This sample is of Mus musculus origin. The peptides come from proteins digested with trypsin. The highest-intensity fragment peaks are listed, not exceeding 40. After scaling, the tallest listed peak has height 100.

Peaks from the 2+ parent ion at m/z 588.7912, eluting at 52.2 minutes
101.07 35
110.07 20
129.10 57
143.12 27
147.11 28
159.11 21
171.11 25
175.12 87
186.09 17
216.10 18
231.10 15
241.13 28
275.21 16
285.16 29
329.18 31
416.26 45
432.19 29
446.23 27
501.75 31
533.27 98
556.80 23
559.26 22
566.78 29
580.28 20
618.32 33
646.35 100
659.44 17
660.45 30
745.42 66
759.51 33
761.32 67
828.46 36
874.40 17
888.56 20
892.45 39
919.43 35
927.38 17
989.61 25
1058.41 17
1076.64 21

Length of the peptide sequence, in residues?
Its length is 9 residues.

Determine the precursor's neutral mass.
A neutral mass of 1175.568 Da follows from (m/z − 1.00728) × 2.

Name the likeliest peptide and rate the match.
1. TRWDSDLQR [99%]

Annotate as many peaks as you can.
immonium Q 101.07
y1 175.12
b2-17 241.13
y3 416.26
b4 559.26
p-17(2+) 580.28
y5 618.32
b6 761.32
b7 874.40
y7 919.43
Apparently also in the isolation window: VGQM[Oxidation]VISGVDR (2+, m/z 588.81): b3 285.16, b4 432.19, y4 446.23, y5 533.27, y6 646.35, y7 745.42, y8 892.45